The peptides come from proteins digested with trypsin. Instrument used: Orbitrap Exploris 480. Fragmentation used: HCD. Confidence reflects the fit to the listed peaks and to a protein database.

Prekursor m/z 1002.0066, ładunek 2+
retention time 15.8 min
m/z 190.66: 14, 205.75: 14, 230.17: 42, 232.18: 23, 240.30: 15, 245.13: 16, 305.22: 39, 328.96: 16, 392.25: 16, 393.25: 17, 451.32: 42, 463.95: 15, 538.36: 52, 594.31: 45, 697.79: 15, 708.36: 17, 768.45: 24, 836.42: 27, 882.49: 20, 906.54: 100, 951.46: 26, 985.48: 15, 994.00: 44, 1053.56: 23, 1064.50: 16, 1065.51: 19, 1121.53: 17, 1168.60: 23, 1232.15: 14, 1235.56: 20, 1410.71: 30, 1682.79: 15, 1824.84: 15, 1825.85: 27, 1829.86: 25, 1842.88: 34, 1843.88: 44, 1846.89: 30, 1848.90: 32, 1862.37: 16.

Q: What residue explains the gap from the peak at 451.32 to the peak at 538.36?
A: The separation is 87.04, consistent with serine (S) at residue mass 87.03.

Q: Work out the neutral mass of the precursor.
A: The expression (m/z − 1.00728) × 2 evaluates to 2001.999 Da.

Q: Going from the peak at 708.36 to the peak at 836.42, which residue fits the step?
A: The gap is 128.06, which matches glutamine (Q), residue mass 128.06.

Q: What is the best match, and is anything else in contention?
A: [+304.2071]-SSDNQNGGGNTESK[+304.2071]
Reliability: 0.99
Lower-ranked matches: none close

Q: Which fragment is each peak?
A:
| m/z | ion |
|---|---|
| 305.22 | whole tag |
| 392.25 | b1 |
| 451.32 | y1 |
| 538.36 | y2 |
| 594.31 | b3 |
| 708.36 | b4 |
| 768.45 | y4 |
| 836.42 | b5 |
| 882.49 | y5 |
| 1053.56 | y8 |
| 1064.50 | b8 |
| 1065.51 | b8 iso1 |
| 1121.53 | b9 |
| 1235.56 | b10 |

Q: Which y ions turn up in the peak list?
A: y1, y2, y4, y5 and y8.

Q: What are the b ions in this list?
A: b1, b3, b4, b5, b8, b9 and b10.

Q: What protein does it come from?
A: ATP-dependent RNA helicase DDX3Y (Ddx3y, Q62095), residues 23 to 36.

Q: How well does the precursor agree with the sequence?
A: m/z calculated: 1001.9997. Resulting error: +6.9 ppm.